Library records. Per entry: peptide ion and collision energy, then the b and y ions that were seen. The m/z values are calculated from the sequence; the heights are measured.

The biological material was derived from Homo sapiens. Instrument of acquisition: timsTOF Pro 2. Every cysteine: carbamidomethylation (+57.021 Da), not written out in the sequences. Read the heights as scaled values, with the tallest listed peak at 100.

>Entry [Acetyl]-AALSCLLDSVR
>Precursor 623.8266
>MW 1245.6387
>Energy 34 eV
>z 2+
"m/z","I","label"
"949.477","100","y8"
"702.414","98","y6"
"589.330","97","y5"
"361.219","83","y3"
"862.445","81","y7"
"545.239","67","b5"
"1062.561","58","y9"
"658.323","56","b6"
"1072.534","54","b10"
"476.246","39","y4"

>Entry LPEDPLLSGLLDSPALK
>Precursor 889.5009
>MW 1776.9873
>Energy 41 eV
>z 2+
"m/z","I","label"
"455.214","100","b4"
"1000.567","74","y10"
"630.346","66","y6"
"665.350","64","b6"
"1567.858","61","y15"
"552.266","57","b5"
"778.435","47","b7"
"515.319","46","y5"
"1350.715","46","b13"
"340.187","43","b3"
"428.287","39","y4"
"1035.572","39","b10"
"743.430","26","y7"
"922.488","26","b9"
"913.535","25","y9"
"1323.788","20","y13"
"1263.683","14","b12"

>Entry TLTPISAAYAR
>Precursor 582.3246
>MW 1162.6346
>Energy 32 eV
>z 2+
"m/z","I","label"
"638.326","100","y6"
"751.410","100","y7"
"755.430","94","b8"
"316.187","78","b3"
"848.462","52","y8"
"409.219","52","y3"
"949.510","42","y9"
"215.139","39","b2"
"551.294","6","y5"

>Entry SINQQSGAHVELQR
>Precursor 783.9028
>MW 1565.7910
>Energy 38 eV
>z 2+
"m/z","I","label"
"416.262","100","y3"
"786.374","49","b8"
"545.304","46","y4"
"852.469","44","y7"
"781.432","42","y6"
"996.522","36","y9"
"644.373","36","y5"
"1151.544","36","b11"
"1022.501","33","b10"
"303.178","31","y2"
"1392.687","30","b13"
"443.225","28","b4"
"571.283","26","b5"
"909.490","21","y8"
"658.315","21","b6"
"1124.581","19","y10"
"923.433","9","b9"

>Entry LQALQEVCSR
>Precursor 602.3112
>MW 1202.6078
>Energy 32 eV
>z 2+
"m/z","I","label"
"891.435","100","y7"
"650.293","94","y5"
"521.250","88","y4"
"1090.531","82","y9"
"962.472","74","y8"
"422.182","70","y3"
"778.351","70","y6"
"313.187","66","b3"

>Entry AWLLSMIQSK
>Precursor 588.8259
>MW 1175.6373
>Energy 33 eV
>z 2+
"m/z","I","label"
"258.124","100","b2"
"806.444","83","y7"
"606.328","75","y5"
"693.360","67","y6"
"371.208","65","b3"
"362.203","61","y3"
"475.287","44","y4"
"919.528","28","y8"

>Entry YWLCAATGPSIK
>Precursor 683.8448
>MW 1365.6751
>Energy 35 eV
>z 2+
"m/z","I","label"
"904.456","100","y9"
"463.234","72","b3"
"444.282","65","y4"
"1017.540","60","y10"
"350.150","54","b2"
"673.388","45","y7"
"501.303","42","y5"
"602.351","40","y6"
"1203.619","39","y11"
"260.197","35","y2"
"694.302","35","b5"
"765.339","28","b6"
"623.265","25","b4"
"744.425","24","y8"
"923.408","13","b8"

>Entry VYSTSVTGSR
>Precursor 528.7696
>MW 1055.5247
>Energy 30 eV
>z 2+
"m/z","I","label"
"794.400","100","y8"
"350.171","66","b3"
"263.139","54","b2"
"957.464","50","y9"
"519.289","49","y5"
"420.220","44","y4"
"606.321","41","y6"
"795.388","39","b8"
"707.368","35","y7"
"882.420","3","b9"

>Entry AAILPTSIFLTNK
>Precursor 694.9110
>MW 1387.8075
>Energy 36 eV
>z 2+
"m/z","I","label"
"256.166","100","b3"
"475.287","72","y4"
"369.250","68","b4"
"1020.572","66","y9"
"622.356","65","y5"
"362.203","65","y3"
"735.440","63","y6"
"822.472","61","y7"
"1133.656","49","y10"
"923.520","40","y8"
"1246.741","26","y11"

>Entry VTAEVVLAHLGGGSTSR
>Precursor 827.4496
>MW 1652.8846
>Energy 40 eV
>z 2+
"m/z","I","label"
"1055.559","100","y11"
"734.379","98","y8"
"500.271","84","b5"
"621.295","84","y7"
"401.203","81","b4"
"599.340","72","b6"
"712.424","71","b7"
"920.520","71","b9"
"450.231","69","y4"
"942.475","63","y10"
"1253.696","61","y13"
"871.438","54","y9"
"1033.604","50","b10"
"783.461","41","b8"
"564.274","36","y6"
"1154.628","7","y12"

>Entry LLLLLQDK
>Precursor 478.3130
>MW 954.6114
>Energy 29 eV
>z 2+
"m/z","I","label"
"503.282","100","y4"
"262.140","86","y2"
"340.259","75","b3"
"729.451","73","y6"
"616.366","53","y5"
"842.535","44","y7"
"390.198","42","y3"
"566.428","5","b5"
"694.486","5","b6"

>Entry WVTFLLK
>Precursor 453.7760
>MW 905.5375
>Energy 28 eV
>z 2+
"m/z","I","label"
"720.465","100","y6"
"520.349","87","y4"
"621.397","71","y5"
"373.281","65","y3"
"286.155","49","b2"
"260.197","44","y2"
"760.439","40","b6"

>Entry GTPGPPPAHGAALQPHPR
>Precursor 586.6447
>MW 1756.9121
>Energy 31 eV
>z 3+
"m/z","I","label"
"409.231","100","y3"
"747.426","95","y6"
"1083.581","95","y10"
"751.902","93","y15++"
"674.865","82","y13++"
"675.352","79","b15++"
"818.463","75","y7"
"506.283","73","y4"
"946.522","72","y9"
"626.339","68","y12++"
"800.429","63","y16++"
"634.342","58","y5"
"1251.671","48","y12"
"1349.696","47","b15"
"723.392","38","y14++"